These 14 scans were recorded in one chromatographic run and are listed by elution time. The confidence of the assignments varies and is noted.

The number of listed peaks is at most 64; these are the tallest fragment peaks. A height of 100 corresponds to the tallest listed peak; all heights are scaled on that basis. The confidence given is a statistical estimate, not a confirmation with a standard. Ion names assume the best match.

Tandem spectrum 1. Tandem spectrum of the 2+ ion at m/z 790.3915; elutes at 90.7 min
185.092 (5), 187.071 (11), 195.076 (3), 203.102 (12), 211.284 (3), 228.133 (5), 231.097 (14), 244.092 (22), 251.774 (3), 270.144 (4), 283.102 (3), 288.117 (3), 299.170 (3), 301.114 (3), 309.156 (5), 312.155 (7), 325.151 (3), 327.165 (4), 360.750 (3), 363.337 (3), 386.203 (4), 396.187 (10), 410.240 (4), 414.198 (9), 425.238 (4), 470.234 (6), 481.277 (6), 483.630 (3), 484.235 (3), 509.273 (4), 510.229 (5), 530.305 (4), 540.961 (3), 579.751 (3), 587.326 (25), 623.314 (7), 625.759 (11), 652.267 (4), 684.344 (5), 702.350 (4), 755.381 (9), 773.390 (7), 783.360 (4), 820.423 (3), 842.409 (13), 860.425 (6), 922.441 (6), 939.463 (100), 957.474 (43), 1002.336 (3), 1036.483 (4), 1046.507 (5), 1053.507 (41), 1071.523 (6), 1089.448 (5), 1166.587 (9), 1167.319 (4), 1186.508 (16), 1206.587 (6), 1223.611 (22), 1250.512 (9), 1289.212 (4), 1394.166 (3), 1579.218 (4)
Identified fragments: nothing assigned
Matches: none found

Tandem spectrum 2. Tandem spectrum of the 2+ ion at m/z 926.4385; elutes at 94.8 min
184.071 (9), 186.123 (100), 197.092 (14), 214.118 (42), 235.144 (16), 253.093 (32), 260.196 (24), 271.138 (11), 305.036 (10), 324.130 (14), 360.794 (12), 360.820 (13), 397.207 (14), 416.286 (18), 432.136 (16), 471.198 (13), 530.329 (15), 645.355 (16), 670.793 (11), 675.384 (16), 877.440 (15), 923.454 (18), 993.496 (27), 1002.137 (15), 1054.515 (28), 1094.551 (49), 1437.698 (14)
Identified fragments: y2 = 260.196; y4 = 416.286; y5 = 530.329; y6 = 645.355; y9 = 993.496; y10 = 1094.551; b2 = 214.118; b2-NH3 = 197.092; a2 = 186.123; internal NGV = 271.138; internal DSDN = 432.136
Matches:
#1 NVDSDNITANYDNGVLK (0.90)
Protein's organism: Chlorobaculum tepidum

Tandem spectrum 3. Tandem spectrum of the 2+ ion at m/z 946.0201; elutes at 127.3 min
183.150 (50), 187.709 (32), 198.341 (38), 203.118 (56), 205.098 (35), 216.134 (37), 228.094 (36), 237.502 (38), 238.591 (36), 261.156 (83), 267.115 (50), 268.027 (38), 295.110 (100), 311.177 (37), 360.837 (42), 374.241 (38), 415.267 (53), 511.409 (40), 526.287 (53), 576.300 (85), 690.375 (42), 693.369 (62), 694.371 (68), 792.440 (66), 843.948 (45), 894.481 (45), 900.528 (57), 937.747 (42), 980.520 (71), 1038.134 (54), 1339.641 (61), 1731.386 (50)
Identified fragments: y2 = 261.156; y3 = 374.241; y5 = 576.300; b2 = 216.134
Matches:
#1 SKGGIQGVTYPLISDINK with an M+1 precursor (0.45)

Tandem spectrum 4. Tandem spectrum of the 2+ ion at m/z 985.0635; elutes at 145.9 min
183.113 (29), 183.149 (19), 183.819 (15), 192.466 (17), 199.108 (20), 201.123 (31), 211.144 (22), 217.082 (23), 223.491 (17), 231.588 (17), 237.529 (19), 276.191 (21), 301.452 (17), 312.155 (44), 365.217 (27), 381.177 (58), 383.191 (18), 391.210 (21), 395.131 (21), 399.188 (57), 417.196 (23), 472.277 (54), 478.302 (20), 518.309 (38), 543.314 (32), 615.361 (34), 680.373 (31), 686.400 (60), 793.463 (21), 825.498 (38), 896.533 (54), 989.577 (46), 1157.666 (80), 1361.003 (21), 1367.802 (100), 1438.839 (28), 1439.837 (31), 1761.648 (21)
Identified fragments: y4 = 472.277; y5 = 543.314; y6 = 680.373; y7 = 793.463; y9 = 989.577; y11 = 1157.666; y13 = 1367.802; y14 = 1438.839; b2 = 217.082; b4 = 417.196; b3-H2O = 312.155; b4-H2O = 399.188; internal SL-H2O = 183.113; internal PL-CO = 183.149; internal SL = 201.123; internal PL = 211.144; internal PAPV = 365.217; internal PAPVL = 478.302; internal PVLHA = 518.309; internal PAPVLH = 615.361; y14 13C = 1439.837
Matches:
#1 ESLSIAPLPAPVLHAPEVK with an M+1 precursor (0.99)
Protein's organism: Chlorobaculum tepidum

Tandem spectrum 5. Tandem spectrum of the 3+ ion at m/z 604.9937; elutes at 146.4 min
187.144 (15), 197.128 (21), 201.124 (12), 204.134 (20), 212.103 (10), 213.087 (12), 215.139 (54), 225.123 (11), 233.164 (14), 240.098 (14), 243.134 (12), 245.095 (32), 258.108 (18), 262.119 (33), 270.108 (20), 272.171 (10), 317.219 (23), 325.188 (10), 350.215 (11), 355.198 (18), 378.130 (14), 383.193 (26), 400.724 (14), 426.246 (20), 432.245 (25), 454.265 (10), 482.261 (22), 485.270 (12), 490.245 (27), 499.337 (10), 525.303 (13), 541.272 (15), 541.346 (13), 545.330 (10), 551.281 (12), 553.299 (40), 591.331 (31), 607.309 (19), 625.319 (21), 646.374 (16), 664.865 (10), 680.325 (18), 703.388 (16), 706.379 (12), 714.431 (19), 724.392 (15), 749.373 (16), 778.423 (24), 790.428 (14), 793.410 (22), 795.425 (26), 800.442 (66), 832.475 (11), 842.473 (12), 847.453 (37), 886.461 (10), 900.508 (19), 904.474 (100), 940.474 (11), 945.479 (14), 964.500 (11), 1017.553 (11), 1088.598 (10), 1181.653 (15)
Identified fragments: y2 = 204.134; y3 = 317.219; y4 = 432.245; y5 = 545.330; y6 = 646.374; y8 = 790.428; y9 = 847.453; y10 = 904.474; y11 = 1017.553; y12 = 1088.598; b2 = 243.134; b6 = 625.319; b7 = 724.392; b8 = 795.425; y10-H2O = 886.461; b2-H2O = 225.123; b6-H2O = 607.309; b7-H2O = 706.379; a2 = 215.139; internal PDG = 270.108; internal LPDG = 383.193; internal PDGLV = 482.261; internal PDGLVA = 553.299
Matches:
#1 ELPDGLVAIGGGSTIDLGK with an M+1 precursor (0.90)
Protein's organism: Chlorobaculum tepidum

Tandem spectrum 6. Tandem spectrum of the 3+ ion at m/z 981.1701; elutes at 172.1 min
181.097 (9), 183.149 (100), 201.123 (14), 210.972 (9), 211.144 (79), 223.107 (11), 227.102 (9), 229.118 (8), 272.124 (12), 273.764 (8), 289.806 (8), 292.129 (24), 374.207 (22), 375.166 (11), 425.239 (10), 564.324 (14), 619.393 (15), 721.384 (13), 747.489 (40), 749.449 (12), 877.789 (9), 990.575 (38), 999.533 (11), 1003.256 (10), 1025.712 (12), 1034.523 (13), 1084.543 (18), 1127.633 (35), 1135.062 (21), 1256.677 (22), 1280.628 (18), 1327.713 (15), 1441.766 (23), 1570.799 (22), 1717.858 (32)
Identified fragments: y6 = 747.489; y9 = 990.575; y10 = 1127.633; y10^2 = 564.324; y11 = 1256.677; y12 = 1327.713; y13 = 1441.766; y13^2 = 721.384; y14 = 1570.799; y15 = 1717.858; y19^2 = 1084.543; y20^2 = 1135.062; y22^2 = 1280.628; internal PI-CO = 183.149; internal DL-CO = 201.123; internal PI = 211.144; internal DL = 229.118; internal YQ = 292.129; internal PIY = 374.207
Matches:
#1 AVPIYQTTSYVFENAEHGADLFALRK with an M+1 precursor (0.90)
Protein's organism: Chlorobaculum tepidum

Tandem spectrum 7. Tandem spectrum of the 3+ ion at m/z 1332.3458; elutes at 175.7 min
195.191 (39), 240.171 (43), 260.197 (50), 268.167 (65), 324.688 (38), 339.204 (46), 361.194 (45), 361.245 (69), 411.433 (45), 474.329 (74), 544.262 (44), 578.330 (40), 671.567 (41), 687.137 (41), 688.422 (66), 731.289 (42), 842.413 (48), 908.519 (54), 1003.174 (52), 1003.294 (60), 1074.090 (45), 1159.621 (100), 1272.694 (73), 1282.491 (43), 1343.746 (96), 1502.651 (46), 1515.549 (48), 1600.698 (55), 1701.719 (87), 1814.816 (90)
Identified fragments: y2 = 260.197; y3 = 361.245; y4 = 474.329; y6 = 688.422; y10 = 1159.621; y11 = 1272.694; y12 = 1343.746; b5 = 544.262; b15 = 1701.719; b16 = 1814.816; internal LPG = 268.167; internal PGIA = 339.204
Matches:
#1 VDISEDENAYHLDAELPGIAKEQIALNIEDDVLTIK with an M+1 precursor (0.90)
Protein's organism: Chlorobaculum tepidum

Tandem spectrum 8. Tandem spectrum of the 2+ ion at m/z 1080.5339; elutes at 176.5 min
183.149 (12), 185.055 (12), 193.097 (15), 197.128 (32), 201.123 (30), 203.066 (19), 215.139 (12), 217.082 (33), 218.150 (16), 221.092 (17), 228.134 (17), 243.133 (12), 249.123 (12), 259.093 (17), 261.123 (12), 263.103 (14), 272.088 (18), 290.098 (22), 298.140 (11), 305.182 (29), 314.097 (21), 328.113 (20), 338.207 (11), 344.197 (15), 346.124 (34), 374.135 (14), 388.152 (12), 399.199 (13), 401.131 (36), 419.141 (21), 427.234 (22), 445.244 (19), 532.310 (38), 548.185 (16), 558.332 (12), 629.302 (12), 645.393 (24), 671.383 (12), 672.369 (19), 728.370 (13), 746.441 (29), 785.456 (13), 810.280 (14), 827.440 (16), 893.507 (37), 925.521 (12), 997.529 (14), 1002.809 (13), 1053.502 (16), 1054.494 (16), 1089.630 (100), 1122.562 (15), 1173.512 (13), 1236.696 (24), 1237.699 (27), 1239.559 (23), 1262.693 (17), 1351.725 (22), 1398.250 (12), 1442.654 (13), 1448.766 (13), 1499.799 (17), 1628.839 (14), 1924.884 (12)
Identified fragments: y2 = 218.150; y3 = 305.182; y5 = 532.310; y6 = 645.393; y7 = 746.441; y8 = 893.507; y10 = 1089.630; y11 = 1236.696; y12 = 1351.725; b2 = 201.123; b3-H2O = 298.140; b17-NH3 = 1924.884; internal SDS-H2O = 272.088; internal SDS = 290.098; internal SEE-H2O = 328.113; internal FPV = 344.197; internal SEE = 346.124; internal SDSE = 419.141; internal PVFT = 445.244; internal PVFTL = 558.332; internal PVFTLN = 672.369; y11 13C = 1237.699
Matches:
#1 ISDSEEFDFPVFTLNLSAK with an M+1 precursor (0.99)
Protein's organism: Chlorobaculum tepidum

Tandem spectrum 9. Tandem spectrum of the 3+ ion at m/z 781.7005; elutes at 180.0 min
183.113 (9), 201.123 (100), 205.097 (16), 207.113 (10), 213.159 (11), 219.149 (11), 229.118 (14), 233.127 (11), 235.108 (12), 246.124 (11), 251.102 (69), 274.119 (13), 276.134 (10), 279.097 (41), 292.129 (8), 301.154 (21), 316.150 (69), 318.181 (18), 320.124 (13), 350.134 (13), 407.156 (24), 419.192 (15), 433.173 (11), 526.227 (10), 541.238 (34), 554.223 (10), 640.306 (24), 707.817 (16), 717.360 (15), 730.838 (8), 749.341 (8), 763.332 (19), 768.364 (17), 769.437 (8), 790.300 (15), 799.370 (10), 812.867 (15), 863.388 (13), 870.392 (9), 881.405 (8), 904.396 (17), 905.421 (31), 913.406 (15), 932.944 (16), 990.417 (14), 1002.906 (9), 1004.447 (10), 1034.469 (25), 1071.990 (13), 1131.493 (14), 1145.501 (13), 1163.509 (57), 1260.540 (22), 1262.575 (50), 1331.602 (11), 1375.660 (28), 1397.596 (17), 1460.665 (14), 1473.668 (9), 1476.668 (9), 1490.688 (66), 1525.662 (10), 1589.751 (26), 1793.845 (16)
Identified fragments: nothing assigned
Matches: no confident match

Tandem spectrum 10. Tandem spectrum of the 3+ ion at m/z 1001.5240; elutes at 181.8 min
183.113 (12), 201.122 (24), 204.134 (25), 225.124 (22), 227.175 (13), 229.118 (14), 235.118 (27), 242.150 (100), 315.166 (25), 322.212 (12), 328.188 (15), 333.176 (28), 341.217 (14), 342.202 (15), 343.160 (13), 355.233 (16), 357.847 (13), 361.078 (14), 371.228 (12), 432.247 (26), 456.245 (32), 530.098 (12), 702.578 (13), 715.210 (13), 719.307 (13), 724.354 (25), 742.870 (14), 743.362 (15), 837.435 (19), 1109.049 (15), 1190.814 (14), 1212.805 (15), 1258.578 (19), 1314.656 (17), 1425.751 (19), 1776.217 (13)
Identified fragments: y2 = 204.134; y3 = 333.176; y4 = 432.247; y6 = 724.354; y7 = 837.435; y13 = 1425.751; b2 = 242.150; b3 = 341.217; b4 = 456.245; y3-H2O = 315.166; b2-NH3 = 225.124; internal LS-H2O = 183.113; internal LS = 201.122; internal IL = 227.175; internal DI = 229.118; internal PH = 235.118; internal VDI = 328.188; internal DIL = 342.202; internal QVD = 343.160; internal LGLS = 371.228
Matches:
#1 LQVDILGLSTSPHTN[+0.9840]GAYALILYEVEGK (0.90)
Protein's organism: Chlorobaculum tepidum

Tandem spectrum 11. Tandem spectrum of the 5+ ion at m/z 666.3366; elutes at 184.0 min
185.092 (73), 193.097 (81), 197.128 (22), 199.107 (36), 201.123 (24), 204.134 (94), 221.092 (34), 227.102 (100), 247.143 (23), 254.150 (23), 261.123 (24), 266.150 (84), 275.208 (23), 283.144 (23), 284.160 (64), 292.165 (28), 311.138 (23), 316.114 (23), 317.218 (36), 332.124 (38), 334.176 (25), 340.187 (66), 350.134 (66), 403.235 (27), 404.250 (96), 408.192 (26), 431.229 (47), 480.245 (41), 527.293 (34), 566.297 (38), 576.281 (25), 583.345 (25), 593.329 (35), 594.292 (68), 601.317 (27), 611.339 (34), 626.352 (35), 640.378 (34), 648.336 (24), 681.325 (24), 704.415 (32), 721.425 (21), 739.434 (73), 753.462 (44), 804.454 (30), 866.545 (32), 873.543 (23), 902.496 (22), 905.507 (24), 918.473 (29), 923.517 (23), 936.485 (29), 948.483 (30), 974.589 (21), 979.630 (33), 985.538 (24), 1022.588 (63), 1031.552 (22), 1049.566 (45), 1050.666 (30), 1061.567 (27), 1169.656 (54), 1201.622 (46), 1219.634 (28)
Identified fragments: y2 = 275.208; y4 = 527.293; y5 = 640.378; y6 = 753.462; y7 = 866.545; y8 = 979.630; y9 = 1050.666; y12^2 = 704.415; y14^2 = 804.454; b2 = 221.092; b3 = 334.176; b6 = 681.325; a2 = 193.097
Matches:
#1 GYLSPYFVTNSETMEAELDEALILIHDKK with an M+1 precursor (0.90)
Protein's organism: Chlorobaculum tepidum

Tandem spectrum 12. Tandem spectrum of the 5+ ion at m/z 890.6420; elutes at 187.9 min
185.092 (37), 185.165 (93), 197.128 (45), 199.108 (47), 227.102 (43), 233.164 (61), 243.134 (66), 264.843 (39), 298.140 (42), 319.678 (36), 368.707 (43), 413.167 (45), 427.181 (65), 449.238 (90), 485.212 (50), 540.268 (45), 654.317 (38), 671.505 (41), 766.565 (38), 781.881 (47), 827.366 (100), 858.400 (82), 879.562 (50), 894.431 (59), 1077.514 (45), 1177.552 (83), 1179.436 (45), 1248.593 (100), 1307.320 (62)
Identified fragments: y3 = 449.238; y6 = 858.400; y9 = 1177.552; y10 = 1248.593; y15^2 = 894.431; a2 = 185.165; internal PEA = 298.140; internal DPEA = 413.167; internal PEAE = 427.181; internal PEAEI = 540.268
Matches:
#1 VIQTVNNYDKEVFNGDIGLIEAIDPEAEIATAFFFDHHR with an M+1 precursor (0.35)
#2 VIQTVNNYDKEVFN[+0.9840]GDIGLIEAIDPEAEIATAFFFDHHR (0.15)

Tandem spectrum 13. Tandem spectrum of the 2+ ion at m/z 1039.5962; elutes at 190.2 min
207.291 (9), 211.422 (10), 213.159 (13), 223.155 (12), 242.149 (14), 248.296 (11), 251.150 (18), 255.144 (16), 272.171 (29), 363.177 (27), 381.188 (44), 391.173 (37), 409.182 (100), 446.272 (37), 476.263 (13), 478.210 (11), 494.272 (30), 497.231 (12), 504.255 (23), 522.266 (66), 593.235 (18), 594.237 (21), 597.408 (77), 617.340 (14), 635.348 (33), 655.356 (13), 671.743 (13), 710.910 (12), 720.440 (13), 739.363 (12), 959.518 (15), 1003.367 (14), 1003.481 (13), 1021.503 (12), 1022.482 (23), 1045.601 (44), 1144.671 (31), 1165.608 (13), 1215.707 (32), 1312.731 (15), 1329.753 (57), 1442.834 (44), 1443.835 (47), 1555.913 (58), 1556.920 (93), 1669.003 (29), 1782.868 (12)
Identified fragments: y2 = 272.171; y5 = 597.408; y9 = 1045.601; y10 = 1144.671; y11 = 1215.707; y12 = 1329.753; y13 = 1442.834; y14 = 1555.913; y15 = 1669.003; b4 = 409.182; b5 = 522.266; b6 = 635.348; y2-NH3 = 255.144; y12-NH3 = 1312.731; b4-H2O = 391.173; b5-H2O = 504.255; b6-H2O = 617.340; a4 = 381.188; a5 = 494.272; internal VI = 213.159; internal HI-CO = 223.155; internal HI = 251.150; y13 13C = 1443.835; y14 13C = 1556.920
Matches:
#1 EAAHILLNAVGYIDVIIPR with an M+1 precursor (0.99)
Protein's organism: Chlorobaculum tepidum

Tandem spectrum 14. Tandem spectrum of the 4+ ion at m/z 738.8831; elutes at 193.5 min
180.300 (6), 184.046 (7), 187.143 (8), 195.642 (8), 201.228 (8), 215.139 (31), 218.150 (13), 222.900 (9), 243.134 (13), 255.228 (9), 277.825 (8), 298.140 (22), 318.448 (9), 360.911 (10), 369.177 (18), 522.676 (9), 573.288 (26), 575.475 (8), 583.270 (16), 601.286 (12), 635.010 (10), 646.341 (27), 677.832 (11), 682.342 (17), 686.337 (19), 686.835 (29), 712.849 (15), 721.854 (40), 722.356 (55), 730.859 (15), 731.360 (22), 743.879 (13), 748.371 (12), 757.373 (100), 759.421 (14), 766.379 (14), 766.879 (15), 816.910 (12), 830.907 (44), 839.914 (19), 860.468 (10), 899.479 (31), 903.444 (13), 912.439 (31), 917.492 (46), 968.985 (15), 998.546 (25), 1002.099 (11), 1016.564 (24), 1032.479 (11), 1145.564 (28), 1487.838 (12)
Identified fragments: nothing assigned
Matches: not identified

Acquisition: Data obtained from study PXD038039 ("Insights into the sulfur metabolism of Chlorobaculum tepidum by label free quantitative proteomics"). Organism: Chlorobaculum tepidum TLS. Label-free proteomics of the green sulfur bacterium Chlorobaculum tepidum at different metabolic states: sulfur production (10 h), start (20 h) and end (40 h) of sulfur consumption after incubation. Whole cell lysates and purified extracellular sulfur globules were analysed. Sample details: material: whole cell lysate; time: 40 hours post incubation. Proteins were digested with trypsin. Tandem mass spectra were obtained by HCD.